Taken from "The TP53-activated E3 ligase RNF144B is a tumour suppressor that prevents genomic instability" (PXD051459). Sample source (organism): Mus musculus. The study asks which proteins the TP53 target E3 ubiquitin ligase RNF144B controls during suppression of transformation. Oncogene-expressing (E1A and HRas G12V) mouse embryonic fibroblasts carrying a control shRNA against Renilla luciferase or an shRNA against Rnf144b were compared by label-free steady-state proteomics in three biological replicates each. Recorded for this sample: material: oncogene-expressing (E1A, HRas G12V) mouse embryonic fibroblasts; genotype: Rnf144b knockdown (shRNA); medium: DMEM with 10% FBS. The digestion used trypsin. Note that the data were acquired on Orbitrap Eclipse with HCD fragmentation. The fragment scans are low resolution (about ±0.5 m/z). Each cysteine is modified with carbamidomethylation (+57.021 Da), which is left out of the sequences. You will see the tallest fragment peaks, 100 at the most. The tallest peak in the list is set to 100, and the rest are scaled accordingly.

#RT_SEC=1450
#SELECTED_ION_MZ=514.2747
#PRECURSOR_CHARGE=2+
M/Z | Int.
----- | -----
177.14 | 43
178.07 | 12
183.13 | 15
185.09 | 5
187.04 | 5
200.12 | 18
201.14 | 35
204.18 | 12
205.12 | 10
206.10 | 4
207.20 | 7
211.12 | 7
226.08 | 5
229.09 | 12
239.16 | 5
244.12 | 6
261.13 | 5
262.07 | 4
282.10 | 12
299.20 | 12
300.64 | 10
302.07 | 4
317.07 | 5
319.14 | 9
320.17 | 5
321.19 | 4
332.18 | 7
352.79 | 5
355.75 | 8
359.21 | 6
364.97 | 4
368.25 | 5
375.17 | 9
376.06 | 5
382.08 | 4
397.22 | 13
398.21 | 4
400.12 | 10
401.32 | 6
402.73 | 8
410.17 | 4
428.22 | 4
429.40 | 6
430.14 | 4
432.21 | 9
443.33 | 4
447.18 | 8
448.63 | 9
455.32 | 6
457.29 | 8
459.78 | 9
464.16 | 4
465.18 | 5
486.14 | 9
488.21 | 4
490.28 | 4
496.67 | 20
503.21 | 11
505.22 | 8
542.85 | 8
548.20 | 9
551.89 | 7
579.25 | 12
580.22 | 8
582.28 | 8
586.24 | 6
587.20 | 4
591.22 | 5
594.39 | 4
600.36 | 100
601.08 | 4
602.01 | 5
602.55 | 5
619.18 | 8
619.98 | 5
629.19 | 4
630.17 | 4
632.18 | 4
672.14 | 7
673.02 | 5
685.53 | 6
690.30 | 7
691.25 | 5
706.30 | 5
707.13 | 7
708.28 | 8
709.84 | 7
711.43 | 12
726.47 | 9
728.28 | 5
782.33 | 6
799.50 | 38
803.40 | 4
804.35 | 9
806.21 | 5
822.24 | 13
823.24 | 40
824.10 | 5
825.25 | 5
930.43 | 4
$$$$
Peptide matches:
1. EVAQPALDGK | very strong
PTMs: none
Chemical formula: C44H74N12O16
Calculated mass: 1026.5346 Da
Error: +0.3 ppm
Matched intensity: 31%
Bond coverage: 6 of 9
Source protein: Interferon-induced helicase C domain-containing protein 1 (Ifih1, Q8R5F7)
Position in protein: 315-324
Organism: Mus musculus
Specificity: one end was not made by the enzyme
Residues whose order the peaks leave open: E1-V2, A3-Q4, G9-K10
Explained peaks: {"a2": 201.14, "y2": 204.18, "b2-H2O": 211.12, "b2": 229.09, "b3-H2O": 282.10, "y6^2+": 300.64, "y3": 319.14, "b4-H2O": 410.17, "b4": 428.22, "y4": 432.21, "y5": 503.21, "b6-NH3": 579.25, "y6-H2O": 582.28, "y6": 600.36, "y8": 799.50}